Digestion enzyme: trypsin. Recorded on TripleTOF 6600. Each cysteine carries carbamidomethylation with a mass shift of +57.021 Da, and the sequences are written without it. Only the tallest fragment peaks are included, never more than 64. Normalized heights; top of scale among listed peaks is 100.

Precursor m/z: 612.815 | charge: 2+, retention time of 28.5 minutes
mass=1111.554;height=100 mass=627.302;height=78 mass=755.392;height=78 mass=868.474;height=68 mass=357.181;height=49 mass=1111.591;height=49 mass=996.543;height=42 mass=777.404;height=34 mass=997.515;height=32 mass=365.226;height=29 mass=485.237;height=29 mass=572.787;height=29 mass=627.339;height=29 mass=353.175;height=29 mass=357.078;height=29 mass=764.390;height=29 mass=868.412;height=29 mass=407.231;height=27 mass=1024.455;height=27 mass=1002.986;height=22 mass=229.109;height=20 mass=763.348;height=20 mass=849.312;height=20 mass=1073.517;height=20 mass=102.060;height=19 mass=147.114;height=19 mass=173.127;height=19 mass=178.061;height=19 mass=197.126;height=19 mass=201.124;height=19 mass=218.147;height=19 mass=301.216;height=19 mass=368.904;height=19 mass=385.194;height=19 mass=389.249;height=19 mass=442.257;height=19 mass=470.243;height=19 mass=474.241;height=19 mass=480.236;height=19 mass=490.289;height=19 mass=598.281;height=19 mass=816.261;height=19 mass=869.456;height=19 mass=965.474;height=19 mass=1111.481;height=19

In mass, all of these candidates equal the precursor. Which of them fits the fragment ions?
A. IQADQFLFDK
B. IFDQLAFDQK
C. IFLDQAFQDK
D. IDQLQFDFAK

D - IDQLQFDFAK. Compare the matched b and y ions: 2 for A, 2 for B, 2 for C and 12 for D.

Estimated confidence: 0.99
Explained peaks: {"y1": 147.114, "a2": 201.124, "y2": 218.147, "b2": 229.109, "b3": 357.181, "y3": 365.226, "b4": 470.243, "y4": 480.236, "internal DQLQ": 485.237, "y5": 627.302, "y6": 755.392, "y7": 868.474, "y8": 996.543, "y9": 1111.554}